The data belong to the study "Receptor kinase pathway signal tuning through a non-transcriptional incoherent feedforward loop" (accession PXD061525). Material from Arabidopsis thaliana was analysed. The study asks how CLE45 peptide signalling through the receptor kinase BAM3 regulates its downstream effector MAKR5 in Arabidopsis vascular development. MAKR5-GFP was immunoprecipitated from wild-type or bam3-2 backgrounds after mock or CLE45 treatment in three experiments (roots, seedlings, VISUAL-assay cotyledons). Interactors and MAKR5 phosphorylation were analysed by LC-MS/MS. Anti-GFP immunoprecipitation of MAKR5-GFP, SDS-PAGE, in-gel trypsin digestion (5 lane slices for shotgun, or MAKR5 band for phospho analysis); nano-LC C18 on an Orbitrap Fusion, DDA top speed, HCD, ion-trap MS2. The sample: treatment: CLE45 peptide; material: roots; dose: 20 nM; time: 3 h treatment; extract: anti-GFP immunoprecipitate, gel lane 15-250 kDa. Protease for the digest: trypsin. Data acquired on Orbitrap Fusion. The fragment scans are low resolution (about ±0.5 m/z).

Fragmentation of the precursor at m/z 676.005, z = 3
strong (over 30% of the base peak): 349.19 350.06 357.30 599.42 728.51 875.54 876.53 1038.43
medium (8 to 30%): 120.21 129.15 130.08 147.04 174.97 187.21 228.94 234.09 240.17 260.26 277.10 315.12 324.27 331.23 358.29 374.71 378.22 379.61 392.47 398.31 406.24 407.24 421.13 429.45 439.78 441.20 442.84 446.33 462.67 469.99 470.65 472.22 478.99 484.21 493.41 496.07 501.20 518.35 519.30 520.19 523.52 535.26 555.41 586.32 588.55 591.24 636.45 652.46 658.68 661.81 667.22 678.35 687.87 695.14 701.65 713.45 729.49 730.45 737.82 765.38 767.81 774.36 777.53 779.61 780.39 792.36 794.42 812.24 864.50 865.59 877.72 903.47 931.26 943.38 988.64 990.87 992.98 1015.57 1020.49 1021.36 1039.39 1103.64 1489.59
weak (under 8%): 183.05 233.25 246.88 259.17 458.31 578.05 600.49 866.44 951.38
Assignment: EKNFSWMDIFEEIPIK (99%)
PTMs: none
Molecular formula: C95H140N20O27S
Cleavages seen: 9 of 15
Precursor neutral mass: 2024.993 Da
Residues whose order the peaks leave open: E1-W6, E12-I13
Assigned peaks:
147.04 → y1
260.26 → y2
357.30 → y3
599.42 → y5
728.51 → y6
875.54 → y7
988.64 → y8
1103.64 → y9
792.36 → b6
1038.43 → b8
129.15 → y1-H2O
240.17 → b2-H2O
774.36 → b6-H2O
1020.49 → b8-H2O
120.21 → Imm-F
358.29 → y3 iso1
600.49 → y5 iso1
876.53 → y7 iso1
1039.39 → b8 iso1